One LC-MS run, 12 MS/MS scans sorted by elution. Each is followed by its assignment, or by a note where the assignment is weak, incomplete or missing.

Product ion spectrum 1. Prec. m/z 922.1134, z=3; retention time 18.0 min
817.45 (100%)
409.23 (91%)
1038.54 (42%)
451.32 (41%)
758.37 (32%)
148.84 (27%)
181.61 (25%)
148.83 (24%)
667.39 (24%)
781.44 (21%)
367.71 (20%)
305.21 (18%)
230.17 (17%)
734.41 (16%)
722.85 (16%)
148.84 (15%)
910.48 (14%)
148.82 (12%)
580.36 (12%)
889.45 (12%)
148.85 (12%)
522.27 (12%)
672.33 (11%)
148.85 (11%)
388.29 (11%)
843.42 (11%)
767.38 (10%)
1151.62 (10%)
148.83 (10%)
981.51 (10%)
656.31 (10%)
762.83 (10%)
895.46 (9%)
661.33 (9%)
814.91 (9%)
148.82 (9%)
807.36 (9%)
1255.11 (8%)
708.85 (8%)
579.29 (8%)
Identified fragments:
305.21,tag ion
367.71,b4++
409.23,b5-H3PO4++
451.32,y1
522.27,b7-H3PO4++
579.29,b8-H3PO4++
580.36,y2
667.39,y3
672.33,b10-H3PO4++
722.85,b11-H3PO4++
734.41,b4
758.37,b12-H3PO4++
762.83,b11-H2O++
781.44,y4
807.36,b12++
814.91,b13-H3PO4++
817.45,b5-H3PO4
843.42,b14-H3PO4++
889.45,precursor-H3PO4+++
910.48,y5
981.51,y6
1038.54,y7
1151.62,y8
Leading candidate: (+304.21)-TGRDT(+79.97)PENGETAIGAENSEK(+304.21) (confidence 99%)
Error: -0.9 ppm | Bond coverage: 9 of 19 | Protein's organism: Homo sapiens

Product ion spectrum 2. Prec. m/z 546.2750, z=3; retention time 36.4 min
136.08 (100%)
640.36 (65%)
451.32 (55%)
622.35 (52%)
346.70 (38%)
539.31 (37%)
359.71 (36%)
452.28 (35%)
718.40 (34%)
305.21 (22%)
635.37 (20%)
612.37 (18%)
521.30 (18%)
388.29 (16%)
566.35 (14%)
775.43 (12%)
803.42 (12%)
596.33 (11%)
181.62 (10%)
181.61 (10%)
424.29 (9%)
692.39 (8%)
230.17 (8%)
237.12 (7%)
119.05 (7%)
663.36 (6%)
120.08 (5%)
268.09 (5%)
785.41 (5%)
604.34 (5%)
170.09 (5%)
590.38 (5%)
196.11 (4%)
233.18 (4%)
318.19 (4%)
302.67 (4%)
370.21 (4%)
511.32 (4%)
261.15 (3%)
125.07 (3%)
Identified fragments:
120.08,Imm-F
136.08,Imm-Y
305.21,tag ion
318.19,y3-H3PO4++
424.29,a1
451.32,y1
452.28,b1
511.32,a2
521.30,b2-H2O
539.31,b2
566.35,y2
612.37,a3
622.35,b3-H2O
635.37,y3-H3PO4
640.36,b3
775.43,a4
785.41,b4-H2O
803.42,b4
Leading candidate: (+304.21)-FSTYTS(+79.97)DK(+304.21) (confidence 98%)
Error: -0.7 ppm | Bond coverage: 6 of 7 | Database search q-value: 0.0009 | Protein's organism: Homo sapiens

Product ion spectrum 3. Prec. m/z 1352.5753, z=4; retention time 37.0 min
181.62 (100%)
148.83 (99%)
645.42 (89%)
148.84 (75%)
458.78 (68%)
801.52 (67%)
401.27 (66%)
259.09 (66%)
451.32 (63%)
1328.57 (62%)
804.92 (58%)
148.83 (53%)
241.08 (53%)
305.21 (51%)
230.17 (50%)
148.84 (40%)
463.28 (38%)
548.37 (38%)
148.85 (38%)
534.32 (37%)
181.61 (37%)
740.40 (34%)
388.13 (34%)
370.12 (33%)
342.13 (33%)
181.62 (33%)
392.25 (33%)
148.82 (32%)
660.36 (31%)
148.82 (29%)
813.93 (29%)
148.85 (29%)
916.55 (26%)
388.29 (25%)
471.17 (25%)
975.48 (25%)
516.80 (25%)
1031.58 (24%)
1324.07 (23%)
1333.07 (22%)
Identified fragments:
305.21,tag ion
342.13,internal-PED
370.12,internal-EEE-H2O
388.13,internal-EEE
392.25,b1
401.27,y4++
451.32,y1
458.78,y5++
463.28,b2
471.17,internal-EPED
534.32,b3
548.37,y2
645.42,y3
660.36,b5-H3PO4
740.40,b9-H3PO4++
801.52,y4
804.92,b10-H3PO4++
916.55,y5
975.48,b13-H3PO4++
1031.58,y6
Leading candidate: (+304.21)-SAAGS(+79.97)EK(+304.21)EEEPEDEEEEEEEEEYDEEEEEEDDDRPPK(+304.21) (confidence 90%)
Error: +2.7 ppm | Bond coverage: 9 of 36 | Protein's organism: Homo sapiens

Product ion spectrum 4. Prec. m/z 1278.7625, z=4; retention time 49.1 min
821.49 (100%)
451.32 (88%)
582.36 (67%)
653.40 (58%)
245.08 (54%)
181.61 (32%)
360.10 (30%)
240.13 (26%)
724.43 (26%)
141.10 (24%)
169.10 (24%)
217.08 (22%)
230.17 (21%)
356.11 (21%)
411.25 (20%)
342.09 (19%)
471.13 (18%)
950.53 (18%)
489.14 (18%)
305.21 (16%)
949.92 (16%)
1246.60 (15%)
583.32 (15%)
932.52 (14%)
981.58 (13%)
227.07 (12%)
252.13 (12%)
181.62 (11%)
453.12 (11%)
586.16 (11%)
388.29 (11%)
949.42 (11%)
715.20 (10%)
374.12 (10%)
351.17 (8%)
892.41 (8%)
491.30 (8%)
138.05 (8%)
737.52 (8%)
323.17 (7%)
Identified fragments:
141.10,internal-PA-CO
169.10,internal-PA
217.08,internal-SE
227.07,internal-ED-H2O
240.13,internal-PAA
245.08,internal-ED
305.21,tag ion
342.09,internal-EDD-H2O
356.11,internal-DEE-H2O
360.10,internal-EDD
374.12,internal-DEE
411.25,y5++
451.32,y1
489.14,internal-EEDD
491.30,b3++
582.36,y2
583.32,b5-H3PO4++
653.40,y3
724.43,y4
737.52,b1
821.49,y5
932.52,y6-H2O
949.42,b11-H3PO4++
949.92,b11-H3PO4++ M+1
950.53,y6
981.58,b3
Leading candidate: (+304.21)-K(+304.21)EDS(+79.97)DEEEDDDSEEDEEDDEDEDEDEDEIEPAAMK(+304.21) (confidence 90%)
Error: -0.5 ppm | Bond coverage: 8 of 34 | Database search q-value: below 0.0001 | Protein's organism: Homo sapiens

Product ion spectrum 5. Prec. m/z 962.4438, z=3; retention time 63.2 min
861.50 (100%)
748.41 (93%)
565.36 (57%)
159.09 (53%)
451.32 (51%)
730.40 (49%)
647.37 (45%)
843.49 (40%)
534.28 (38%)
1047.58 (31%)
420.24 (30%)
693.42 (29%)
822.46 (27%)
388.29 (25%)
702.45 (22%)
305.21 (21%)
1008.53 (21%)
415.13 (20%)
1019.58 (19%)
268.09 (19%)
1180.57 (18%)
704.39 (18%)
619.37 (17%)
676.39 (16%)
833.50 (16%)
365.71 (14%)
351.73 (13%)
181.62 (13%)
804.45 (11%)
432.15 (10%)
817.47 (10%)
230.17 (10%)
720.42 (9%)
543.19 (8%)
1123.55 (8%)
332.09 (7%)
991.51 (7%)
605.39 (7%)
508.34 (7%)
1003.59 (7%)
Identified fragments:
159.09,Imm-W
305.21,tag ion
420.24,b1
451.32,y1
534.28,b2
565.36,y2
619.37,a3
647.37,b3
676.39,y3-NH3
693.42,y3
720.42,a4
730.40,b4-H2O
748.41,b4
804.45,y4-H2O
822.46,y4
833.50,a5
843.49,b5-H2O
861.50,b5
991.51,y6-NH3
1008.53,y6
1019.58,a6
1047.58,b6
1123.55,y7
1180.57,y8
Leading candidate: (+304.21)-DNLTLWTS(+79.97)DM(+15.99)QGDGEEQNK(+304.21) (confidence 50%); (+304.21)-DNLTLWT(+79.97)SDM(+15.99)QGDGEEQNK(+304.21) (confidence 50%)
Protein's organism: Homo sapiens

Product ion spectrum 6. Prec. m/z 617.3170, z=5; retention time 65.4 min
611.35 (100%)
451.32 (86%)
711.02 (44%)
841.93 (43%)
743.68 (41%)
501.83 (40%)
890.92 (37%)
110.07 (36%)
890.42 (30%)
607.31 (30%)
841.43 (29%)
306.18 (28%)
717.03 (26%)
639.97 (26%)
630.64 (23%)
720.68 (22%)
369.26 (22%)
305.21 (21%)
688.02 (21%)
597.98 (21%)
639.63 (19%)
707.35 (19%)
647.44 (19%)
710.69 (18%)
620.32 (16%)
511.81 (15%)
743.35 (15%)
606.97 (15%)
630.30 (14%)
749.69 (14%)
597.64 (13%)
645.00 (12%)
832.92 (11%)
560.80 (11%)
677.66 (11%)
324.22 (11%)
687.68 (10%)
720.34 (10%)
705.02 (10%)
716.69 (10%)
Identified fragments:
110.07,Imm-H
305.21,tag ion
306.18,y2++
369.26,b1++
451.32,y1
511.81,b4-H3PO4++
560.80,b4++
611.35,y2
639.63,b11+++
639.97,b11+++ M+1
720.34,b13+++
720.68,b13+++ M+1
841.43,b10-H3PO4++
841.93,b10-H3PO4++ M+1
890.42,b10++
890.92,b10++ M+1
Leading candidate: (+304.21)-K(+304.21)TS(+79.97)DANETEDHLESLIC(+57.02)K(+304.21) (confidence 60%); (+304.21)-K(+304.21)T(+79.97)SDANETEDHLESLIC(+57.02)K(+304.21) (confidence 25%)
Protein's organism: Homo sapiens

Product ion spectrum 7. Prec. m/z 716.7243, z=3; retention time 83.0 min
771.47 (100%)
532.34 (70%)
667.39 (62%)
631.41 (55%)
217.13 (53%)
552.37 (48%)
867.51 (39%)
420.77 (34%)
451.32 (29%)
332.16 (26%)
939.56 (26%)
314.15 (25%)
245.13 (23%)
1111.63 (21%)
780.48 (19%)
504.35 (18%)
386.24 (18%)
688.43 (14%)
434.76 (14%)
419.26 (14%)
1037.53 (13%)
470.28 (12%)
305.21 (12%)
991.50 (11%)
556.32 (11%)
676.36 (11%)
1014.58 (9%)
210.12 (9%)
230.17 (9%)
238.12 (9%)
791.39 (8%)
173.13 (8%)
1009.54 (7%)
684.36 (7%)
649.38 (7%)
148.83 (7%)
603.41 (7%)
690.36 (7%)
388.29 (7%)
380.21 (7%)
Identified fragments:
217.13,internal-PF-CO
245.13,internal-PF
305.21,tag ion
314.15,internal-PFS-H2O
332.16,internal-PFS
419.26,b2
451.32,y1
504.35,a3
532.34,b3
552.37,y2
556.32,y7++
603.41,a4
631.41,b4
649.38,y3-H2O
667.39,y3
688.43,b5
771.47,b6-H3PO4
780.48,y4
867.51,y5
939.56,b8-H3PO4
1009.54,a8
1014.58,y6
1037.53,b8
1111.63,y7
Leading candidate: (+304.21)-GGLVGT(+79.97)PAPFSIDTK(+304.21) (confidence 99%)
Error: -0.6 ppm | Bond coverage: 11 of 14 | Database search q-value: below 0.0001 | Protein's organism: Homo sapiens

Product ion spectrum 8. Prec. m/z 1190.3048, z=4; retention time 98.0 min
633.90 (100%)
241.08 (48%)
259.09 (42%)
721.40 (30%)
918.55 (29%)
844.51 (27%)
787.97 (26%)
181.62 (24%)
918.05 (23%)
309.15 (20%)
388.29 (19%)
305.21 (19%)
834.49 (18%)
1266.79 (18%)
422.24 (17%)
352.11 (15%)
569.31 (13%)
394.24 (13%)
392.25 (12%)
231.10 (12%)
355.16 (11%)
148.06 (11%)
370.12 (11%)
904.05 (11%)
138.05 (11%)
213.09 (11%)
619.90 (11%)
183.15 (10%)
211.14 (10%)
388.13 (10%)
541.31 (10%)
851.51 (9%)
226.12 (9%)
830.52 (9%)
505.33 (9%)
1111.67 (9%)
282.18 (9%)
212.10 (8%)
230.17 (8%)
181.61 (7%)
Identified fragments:
148.06,y1
183.15,internal-PL-CO
211.14,internal-PL
212.10,internal-PN
226.12,internal-PQ
259.09,y2-H2O
282.18,internal-PLA
305.21,tag ion
309.15,internal-PPN
355.16,internal-PQE
388.13,y3-H2O
392.25,b1
422.24,internal-PPNL
505.33,b2
569.31,internal-PPNLF
633.90,b6++
721.40,b4
787.97,b9++
834.49,b5
844.51,b10++
918.05,b11++
918.55,b11++ M+1
1266.79,b6
Leading candidate: (+304.21)-SISEIK(+304.21)PPNLFPLAPQEITHC(+57.02)HDEDDDEEEEEEEE (confidence 90%)
Error: -1.0 ppm | Bond coverage: 9 of 34 | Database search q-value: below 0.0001 | Protein's organism: Homo sapiens

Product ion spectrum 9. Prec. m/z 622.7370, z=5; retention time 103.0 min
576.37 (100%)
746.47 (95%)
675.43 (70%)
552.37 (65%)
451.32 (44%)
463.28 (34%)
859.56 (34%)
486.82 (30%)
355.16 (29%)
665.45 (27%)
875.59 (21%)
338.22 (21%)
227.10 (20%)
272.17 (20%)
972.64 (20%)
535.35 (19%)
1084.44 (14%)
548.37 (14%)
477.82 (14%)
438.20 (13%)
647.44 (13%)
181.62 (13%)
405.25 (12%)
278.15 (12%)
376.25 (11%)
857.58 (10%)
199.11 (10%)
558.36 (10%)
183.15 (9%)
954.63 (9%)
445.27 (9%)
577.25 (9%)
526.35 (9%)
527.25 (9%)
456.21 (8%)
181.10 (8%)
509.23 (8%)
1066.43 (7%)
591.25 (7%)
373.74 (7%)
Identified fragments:
199.11,internal-PE-CO
227.10,internal-PE
355.16,internal-PEQ
376.25,b1
405.25,internal-PPPL
445.27,b2-H2O
451.32,y1
456.21,internal-PEQT
463.28,b2
477.82,y6-H2O++
486.82,y6++
526.35,y7-H2O++
527.25,internal-PEQTA
535.35,y7++
548.37,a3
552.37,y2
558.36,b3-H2O
576.37,b3
647.44,y3-H2O
665.45,y3
675.43,b4
746.47,b5
857.58,y5-H2O
859.56,b6
875.59,y5
954.63,y6-H2O
972.64,y6
Leading candidate: (+304.21)-ASLVALPEQTASEEET(+79.97)PPPLLTK(+304.21) (confidence 55%); (+304.21)-ASLVALPEQTAS(+79.97)EEETPPPLLTK(+304.21) (confidence 25%); (+304.21)-ASLVALPEQT(+79.97)ASEEETPPPLLTK(+304.21) (confidence 15%)
Protein's organism: Homo sapiens

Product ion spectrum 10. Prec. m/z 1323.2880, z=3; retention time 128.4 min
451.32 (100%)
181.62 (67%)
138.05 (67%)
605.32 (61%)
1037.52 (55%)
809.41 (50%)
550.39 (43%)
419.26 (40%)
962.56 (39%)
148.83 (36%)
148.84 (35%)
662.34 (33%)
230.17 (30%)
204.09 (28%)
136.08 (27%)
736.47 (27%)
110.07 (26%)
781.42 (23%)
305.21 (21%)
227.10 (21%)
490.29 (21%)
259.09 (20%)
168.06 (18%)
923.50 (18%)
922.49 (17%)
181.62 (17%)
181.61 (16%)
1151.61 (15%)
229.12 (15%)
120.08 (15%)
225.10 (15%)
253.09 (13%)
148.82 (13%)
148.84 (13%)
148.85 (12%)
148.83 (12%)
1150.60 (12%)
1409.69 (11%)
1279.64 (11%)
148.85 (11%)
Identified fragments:
110.07,Imm-H
120.08,Imm-F
136.08,Imm-Y
225.10,internal-SH
227.10,internal-EP
229.12,internal-ID
253.09,internal-HD
259.09,internal-EE
305.21,tag ion
419.26,b1
451.32,y1
490.29,b2
550.39,y2
605.32,b3
662.34,b4
736.47,y3
781.42,a5
809.41,b5
922.49,b6
923.50,b6 M+1
962.56,y5
1037.52,b7
1150.60,b8
1151.61,b8 M+1
1279.64,b9
Leading candidate: (+304.21)-NADGFIDLEEYIGDMYSHDGNTDEPEWVK(+304.21) (confidence 90%)
Error: +0.8 ppm | Bond coverage: 13 of 28 | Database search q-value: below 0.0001 | Protein's organism: Homo sapiens

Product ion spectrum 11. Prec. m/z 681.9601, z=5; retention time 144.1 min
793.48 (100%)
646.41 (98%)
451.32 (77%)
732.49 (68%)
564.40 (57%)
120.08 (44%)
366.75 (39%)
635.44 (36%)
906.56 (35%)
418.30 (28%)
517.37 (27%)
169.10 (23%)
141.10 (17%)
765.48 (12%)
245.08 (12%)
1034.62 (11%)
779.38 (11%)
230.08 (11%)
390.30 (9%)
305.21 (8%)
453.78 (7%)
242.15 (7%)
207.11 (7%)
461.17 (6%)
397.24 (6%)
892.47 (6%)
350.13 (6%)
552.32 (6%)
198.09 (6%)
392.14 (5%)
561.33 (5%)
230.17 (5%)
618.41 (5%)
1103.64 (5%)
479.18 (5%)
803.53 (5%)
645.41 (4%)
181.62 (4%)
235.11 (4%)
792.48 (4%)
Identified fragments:
120.08,Imm-F
141.10,internal-AP-CO
169.10,internal-AP
207.11,internal-SF-CO
230.08,internal-ND
235.11,internal-SF
242.15,internal-LQ
245.08,internal-DE
305.21,tag ion
350.13,internal-SFD
366.75,y4++
390.30,a1
392.14,internal-FDE
418.30,b1
451.32,y1
479.18,internal-SFDE
517.37,b2
564.40,y2
618.41,a3
635.44,y3
646.41,b3
732.49,y4
765.48,a4
793.48,b4
803.53,y5
906.56,b5
1034.62,b6
1103.64,b7-H2O
Leading candidate: (+304.21)-IVEFLQSFDEITAM(+15.99)TGDGVNDAPALK(+304.21) (confidence 90%)
Error: -0.9 ppm | Bond coverage: 11 of 25 | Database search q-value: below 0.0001 | Protein's organism: Homo sapiens

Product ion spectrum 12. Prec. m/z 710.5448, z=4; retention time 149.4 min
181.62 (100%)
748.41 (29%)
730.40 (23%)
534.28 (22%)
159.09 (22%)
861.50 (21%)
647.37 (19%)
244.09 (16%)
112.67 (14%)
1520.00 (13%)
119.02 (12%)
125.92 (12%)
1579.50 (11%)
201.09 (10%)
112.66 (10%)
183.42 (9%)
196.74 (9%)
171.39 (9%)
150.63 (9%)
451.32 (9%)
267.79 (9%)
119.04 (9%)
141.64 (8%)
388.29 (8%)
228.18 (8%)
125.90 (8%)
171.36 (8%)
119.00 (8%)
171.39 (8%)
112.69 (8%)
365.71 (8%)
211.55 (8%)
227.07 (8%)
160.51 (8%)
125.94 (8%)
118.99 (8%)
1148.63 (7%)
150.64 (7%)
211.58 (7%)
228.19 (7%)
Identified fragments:
159.09,Imm-W
244.09,y2-H2O
534.28,b2
647.37,b3
730.40,b4-H2O
748.41,b4
861.50,b5
1148.63,b7
Leading candidate: (+304.21)-DNLTLWTSDS(+79.97)AGEEC(+57.02)DAAEGAEN (confidence 30%); (+304.21)-DNLTLWTS(+79.97)DSAGEEC(+57.02)DAAEGAEN (confidence 25%)

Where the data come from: Sample from Homo sapiens. Digestion of the proteins employed trypsin. Measured on Orbitrap Eclipse (HCD).